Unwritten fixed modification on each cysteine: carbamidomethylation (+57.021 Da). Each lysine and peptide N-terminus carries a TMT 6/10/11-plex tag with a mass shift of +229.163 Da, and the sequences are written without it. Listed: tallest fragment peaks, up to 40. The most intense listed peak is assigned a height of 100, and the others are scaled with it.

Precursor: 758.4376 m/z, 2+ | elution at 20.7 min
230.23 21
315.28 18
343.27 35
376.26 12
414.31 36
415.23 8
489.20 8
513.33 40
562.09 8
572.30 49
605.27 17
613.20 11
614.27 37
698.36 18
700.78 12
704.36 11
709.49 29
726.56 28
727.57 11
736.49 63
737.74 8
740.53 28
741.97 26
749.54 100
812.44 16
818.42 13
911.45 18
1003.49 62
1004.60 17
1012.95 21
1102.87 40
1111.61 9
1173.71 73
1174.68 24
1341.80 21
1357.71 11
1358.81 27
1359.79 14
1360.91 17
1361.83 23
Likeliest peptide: IAVGQNVTVTER
Assignment confidence: 0.99
PTMs: only the fixed ones; Molecular formula: C62[13C]4H115N18[15N]O21; Calculated mass: 1514.8619 Da; Mass error: -0.9 ppm; Bond coverage: 8 of 11; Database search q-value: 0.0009; Protein: Desmoglein-2 (DSG2, Q14126); Protein's organism: Homo sapiens; Residues whose order the peaks leave open: G4-Q5, T8-V9, T10-E11
Interpreted peaks:
605.27  y(5)
704.36  y(6)
818.42  y(7)
1003.49  y(9)
1102.87  y(10)
1173.71  y(11)
343.27  b(1)
414.31  b(2)
513.33  b(3)
698.36  b(5)
812.44  b(6)
911.45  b(7)
1111.61  b(9)
1341.80  b(11)
315.28  a(1)
749.54  prec-H2O²⁺
415.23  b(2) iso1
1004.60  y(9) iso1
1174.68  y(11) iso1

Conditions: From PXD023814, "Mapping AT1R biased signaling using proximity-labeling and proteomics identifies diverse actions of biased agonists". Sample organism: Homo sapiens. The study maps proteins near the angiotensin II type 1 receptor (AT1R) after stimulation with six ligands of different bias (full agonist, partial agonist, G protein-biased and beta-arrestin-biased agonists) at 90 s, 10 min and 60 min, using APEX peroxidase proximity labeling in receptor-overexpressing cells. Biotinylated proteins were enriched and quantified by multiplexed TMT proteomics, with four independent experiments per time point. Recorded for this sample: material: cells (streptavidin-enriched proximity-labeled proteins); genotype: doxycycline-inducible AT1R-APEX overexpression; extract: biotin-streptavidin enrichment; method: TMT multiplexed labeling, Orbitrap. Digested with trypsin. MS2 fragmentation method: CID. The fragment scans are low resolution (about ±0.5 m/z).